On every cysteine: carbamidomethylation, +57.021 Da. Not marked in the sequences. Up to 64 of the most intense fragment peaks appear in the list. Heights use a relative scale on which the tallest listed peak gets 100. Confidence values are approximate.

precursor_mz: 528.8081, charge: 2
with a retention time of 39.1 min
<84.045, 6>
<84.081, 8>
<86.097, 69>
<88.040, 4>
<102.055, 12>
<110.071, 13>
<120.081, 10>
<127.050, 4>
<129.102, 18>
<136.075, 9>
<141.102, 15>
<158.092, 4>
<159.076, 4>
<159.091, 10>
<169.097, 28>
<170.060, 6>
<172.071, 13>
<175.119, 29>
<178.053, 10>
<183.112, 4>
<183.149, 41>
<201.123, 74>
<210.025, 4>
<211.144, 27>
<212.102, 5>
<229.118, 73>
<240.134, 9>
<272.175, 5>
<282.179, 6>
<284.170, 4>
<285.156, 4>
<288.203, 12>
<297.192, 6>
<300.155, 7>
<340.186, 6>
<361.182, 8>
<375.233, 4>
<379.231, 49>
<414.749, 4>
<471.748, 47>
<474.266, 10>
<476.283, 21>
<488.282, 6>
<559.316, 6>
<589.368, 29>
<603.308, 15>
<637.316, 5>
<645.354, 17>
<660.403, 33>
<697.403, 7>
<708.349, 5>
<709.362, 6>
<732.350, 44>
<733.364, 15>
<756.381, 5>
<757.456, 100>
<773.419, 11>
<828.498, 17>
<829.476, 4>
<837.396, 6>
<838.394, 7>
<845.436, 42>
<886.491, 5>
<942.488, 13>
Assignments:
175.12	y1 +R
375.23	y3 +TV
476.28	y4 +T
589.37	y5 +L
660.40	y6 +A
757.46	y7 +P
379.23	y7(2+)
828.50	y8 +A
414.75	y8(2+)
229.12	b2 +DL
300.16	b3 +A
158.09	y1-NH3
88.04	a1
201.12	a2
141.10	int AP-CO
169.10	int AP
240.13	int APA
282.18	int LAP
86.10	imm. L/I
Interpretation: DLAPALTTVR (prob. 0.99)
Modified residues: none; Elemental formula: C46H81N13O15; Mass error: +3.9 ppm; Bonds covered: 7 of 9; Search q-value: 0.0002; Taxon: Amycolatopsis mediterranei; Order not shown by the fragments: D1-L2, T8-V9

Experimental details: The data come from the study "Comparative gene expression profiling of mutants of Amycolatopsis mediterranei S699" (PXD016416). Organism of origin: Amycolatopsis mediterranei S699. Experimental condition: material: cells. The digest was prepared with trypsin. For these measurements the instrument was Q Exactive.